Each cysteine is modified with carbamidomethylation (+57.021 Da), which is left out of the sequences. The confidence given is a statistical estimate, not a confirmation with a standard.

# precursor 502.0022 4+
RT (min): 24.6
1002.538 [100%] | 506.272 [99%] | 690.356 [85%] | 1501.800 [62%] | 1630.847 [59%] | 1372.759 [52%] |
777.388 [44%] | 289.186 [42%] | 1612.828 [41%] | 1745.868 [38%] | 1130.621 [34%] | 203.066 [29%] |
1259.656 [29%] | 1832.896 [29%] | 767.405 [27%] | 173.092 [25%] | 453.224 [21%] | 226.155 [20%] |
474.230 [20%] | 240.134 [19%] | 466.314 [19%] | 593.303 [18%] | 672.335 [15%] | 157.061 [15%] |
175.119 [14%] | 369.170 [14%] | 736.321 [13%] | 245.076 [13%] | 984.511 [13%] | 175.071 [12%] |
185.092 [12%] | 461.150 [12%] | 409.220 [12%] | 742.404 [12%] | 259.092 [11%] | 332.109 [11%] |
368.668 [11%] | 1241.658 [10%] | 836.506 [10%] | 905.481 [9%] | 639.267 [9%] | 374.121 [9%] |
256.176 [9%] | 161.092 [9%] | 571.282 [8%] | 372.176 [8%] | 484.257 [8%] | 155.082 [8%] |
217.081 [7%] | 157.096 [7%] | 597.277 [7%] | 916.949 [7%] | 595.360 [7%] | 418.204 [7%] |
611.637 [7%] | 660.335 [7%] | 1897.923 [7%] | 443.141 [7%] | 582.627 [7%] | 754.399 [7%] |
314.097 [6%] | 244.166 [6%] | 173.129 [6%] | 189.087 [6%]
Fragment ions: 155.082 (b2-H2O); 157.096 (int. SP-CO); 161.092 (int. TS-CO); 173.092 (b2); 175.071 (int. SD-CO); 175.119 (y1); 185.092 (int. SP); 189.087 (int. TS); 203.066 (int. SD); 217.081 (int. DE-CO); 226.155 (int. KP); 245.076 (int. DE); 259.092 (int. EE); 314.097 (int. SDE-H2O); 332.109 (int. SDE); 372.176 (int. EEI); 374.121 (int. DEE); 409.220 (y3); 461.150 (int. SDEE); 506.272 (y4); 582.627 (y15^3); 593.303 (y5); 611.637 (y16^3); 690.356 (y6); 742.404 (y13-H2O^2); 777.388 (y7); 905.481 (y8); 916.949 (y16^2); 1002.538 (y9); 1130.621 (y10); 1241.658 (y11-H2O); 1372.759 (y12); 1501.800 (y13); 1612.828 (y14-H2O); 1630.847 (y14); 1745.868 (y15); 1832.896 (y16)
Candidate: ATSDEEIEKPKSPSPFSR
Confidence: firm
Molecular formula: C86H137N23O32
Monoisotopic mass: 2003.9800 Da
Precursor mass error: -0.2 ppm
Cleavages seen: 14 of 17
Species: Sordaria macrospora
Measured neutral mass: 2003.980 Da

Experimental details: Species sampled: Sordaria macrospora. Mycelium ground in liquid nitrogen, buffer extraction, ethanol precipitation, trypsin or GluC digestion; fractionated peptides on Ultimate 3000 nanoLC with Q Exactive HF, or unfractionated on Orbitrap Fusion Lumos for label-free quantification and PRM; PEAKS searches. Experimental condition: strain: R19027 (wild type); genotype: wild type; genome: PRJNA391581; material: mycelium; time: 7 days; medium: BMM liquid medium; method: trypsin digestion, pH 8. The protease used was trypsin.